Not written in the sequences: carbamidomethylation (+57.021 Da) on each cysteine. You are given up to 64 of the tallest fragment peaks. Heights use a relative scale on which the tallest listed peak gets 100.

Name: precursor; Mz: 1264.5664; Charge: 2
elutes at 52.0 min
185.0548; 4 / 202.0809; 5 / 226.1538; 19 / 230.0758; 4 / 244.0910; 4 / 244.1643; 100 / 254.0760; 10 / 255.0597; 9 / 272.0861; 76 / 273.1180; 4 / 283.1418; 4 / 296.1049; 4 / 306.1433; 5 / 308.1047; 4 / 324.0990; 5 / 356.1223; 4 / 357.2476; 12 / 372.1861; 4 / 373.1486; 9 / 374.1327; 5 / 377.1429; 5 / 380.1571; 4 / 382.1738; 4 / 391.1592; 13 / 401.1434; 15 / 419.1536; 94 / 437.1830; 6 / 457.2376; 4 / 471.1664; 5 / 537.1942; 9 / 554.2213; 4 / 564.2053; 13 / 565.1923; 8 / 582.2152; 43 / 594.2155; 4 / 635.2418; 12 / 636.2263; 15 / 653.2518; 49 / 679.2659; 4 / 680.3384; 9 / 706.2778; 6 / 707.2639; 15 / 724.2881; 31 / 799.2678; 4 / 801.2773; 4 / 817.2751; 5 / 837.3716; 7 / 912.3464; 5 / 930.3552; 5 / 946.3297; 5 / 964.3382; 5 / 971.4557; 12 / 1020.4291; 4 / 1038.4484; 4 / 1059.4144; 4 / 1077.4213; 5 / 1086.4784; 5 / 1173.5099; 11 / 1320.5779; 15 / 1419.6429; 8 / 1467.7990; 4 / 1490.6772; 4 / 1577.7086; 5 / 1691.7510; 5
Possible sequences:
1. (+42.01)-DNFYAALNSAVFSDGSFCYIPK (prob. 0.55)
Peaks accounted for:
185.0548; 4 ? / 202.0809; 5 int(NS) / 226.1538; 19 y2-H2O / 230.0758; 4 ? / 244.0910; 4 a2 / 244.1643; 100 y2 / 254.0760; 10 b2-H2O / 255.0597; 9 b2-NH3 / 272.0861; 76 b2 / 273.1180; 4 int(NSA) / 283.1418; 4 ? / 296.1049; 4 int(CY-CO) / 306.1433; 5 int(YAA) / 308.1047; 4 int(FC) / 324.0990; 5 int(CY) / 356.1223; 4 ? / 357.2476; 12 y3 / 372.1861; 4 int(NSAV) / 373.1486; 9 ? / 374.1327; 5 ? / 377.1429; 5 ? / 380.1571; 4 ? / 382.1738; 4 int(FYA) / 391.1592; 13 a3 / 401.1434; 15 b3-H2O / 419.1536; 94 b3 / 437.1830; 6 int(CYI) / 457.2376; 4 ? / 471.1664; 5 int(FCY) / 537.1942; 9 ? / 554.2213; 4 a4 / 564.2053; 13 b4-H2O / 565.1923; 8 b4-NH3 / 582.2152; 43 b4 / 594.2155; 4 ? / 635.2418; 12 b5-H2O / 636.2263; 15 b5-NH3 / 653.2518; 49 b5 / 679.2659; 4 ? / 680.3384; 9 y5 / 706.2778; 6 b6-H2O / 707.2639; 15 b6-NH3 / 724.2881; 31 b6 / 799.2678; 4 ? / 801.2773; 4 ? / 817.2751; 5 ? / 837.3716; 7 b7 / 912.3464; 5 ? / 930.3552; 5 ? / 946.3297; 5 ? / 964.3382; 5 ? / 971.4557; 12 y8 / 1020.4291; 4 b9-H2O / 1038.4484; 4 b9 / 1059.4144; 4 ? / 1077.4213; 5 ? / 1086.4784; 5 y9 / 1173.5099; 11 y10 / 1320.5779; 15 y11 / 1419.6429; 8 y12 / 1467.7990; 4 ? / 1490.6772; 4 y13 / 1577.7086; 5 y14 / 1691.7510; 5 y15

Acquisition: Species: Flavobacterium johnsoniae UW101. The protease used was trypsin. Measurements were performed with Orbitrap Fusion Lumos as the instrument.